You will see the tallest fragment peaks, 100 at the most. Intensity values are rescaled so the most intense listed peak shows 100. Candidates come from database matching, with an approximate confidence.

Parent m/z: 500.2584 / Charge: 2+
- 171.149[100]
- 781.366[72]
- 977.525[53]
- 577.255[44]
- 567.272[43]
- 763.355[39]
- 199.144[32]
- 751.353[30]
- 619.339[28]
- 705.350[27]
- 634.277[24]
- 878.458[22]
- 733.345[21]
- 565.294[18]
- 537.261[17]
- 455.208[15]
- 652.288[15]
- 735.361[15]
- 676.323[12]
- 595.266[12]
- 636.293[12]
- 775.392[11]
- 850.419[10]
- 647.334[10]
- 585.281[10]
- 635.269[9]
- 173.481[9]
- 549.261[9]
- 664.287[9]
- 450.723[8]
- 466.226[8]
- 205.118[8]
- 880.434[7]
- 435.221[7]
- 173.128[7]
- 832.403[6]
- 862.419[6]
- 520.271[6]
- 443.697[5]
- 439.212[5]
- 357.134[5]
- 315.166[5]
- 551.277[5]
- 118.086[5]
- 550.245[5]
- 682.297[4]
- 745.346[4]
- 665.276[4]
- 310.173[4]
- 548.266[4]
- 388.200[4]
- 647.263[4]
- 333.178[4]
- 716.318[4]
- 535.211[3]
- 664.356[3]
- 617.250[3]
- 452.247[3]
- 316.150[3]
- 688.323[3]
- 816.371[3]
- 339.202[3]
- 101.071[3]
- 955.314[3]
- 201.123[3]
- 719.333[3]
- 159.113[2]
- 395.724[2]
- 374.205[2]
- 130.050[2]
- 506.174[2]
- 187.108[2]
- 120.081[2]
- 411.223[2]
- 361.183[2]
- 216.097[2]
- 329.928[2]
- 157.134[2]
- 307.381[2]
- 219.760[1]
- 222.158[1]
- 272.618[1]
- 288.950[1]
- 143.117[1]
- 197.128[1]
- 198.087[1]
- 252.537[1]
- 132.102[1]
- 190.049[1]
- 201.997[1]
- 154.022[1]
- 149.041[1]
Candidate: [Gln->pyro-Glu]-QLVQQSQSV (0.90)
Error: -1.0 ppm; Intensity explained: 7%; Cleavages seen: 6 of 8; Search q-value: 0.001; Protein match: Ciliogenesis and planar polarity effector 1 (CPLANE1, Q9H799); Residues: 2082-2090; Order taken from the database: Q1-L2, Q5-S6
Ions assigned: {"y1": 118.086, "y2": 205.118, "y3": 333.178, "y5": 548.266, "y6": 676.323, "y7": 775.392, "b4": 452.247, "y2-H2O": 187.108, "y3-H2O": 315.166, "y3-NH3": 316.150, "b4-NH3": 435.221, "a2": 197.128, "immonium Q": 101.071}

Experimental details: Source species: Homo sapiens. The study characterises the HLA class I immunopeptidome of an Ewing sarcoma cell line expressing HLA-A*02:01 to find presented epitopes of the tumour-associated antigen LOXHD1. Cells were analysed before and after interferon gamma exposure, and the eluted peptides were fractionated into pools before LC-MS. Sample conditions: run type: fraction series; strain: SK-N-MC expressing HLA-A*02:01; material: cells; health: Ewing sarcoma; treatment: untreated; extract: HLA class I peptides (bb7.2 immunoprecipitation); fraction: 9. Digestion protocol: none (no protease). MS instrument: Orbitrap Fusion.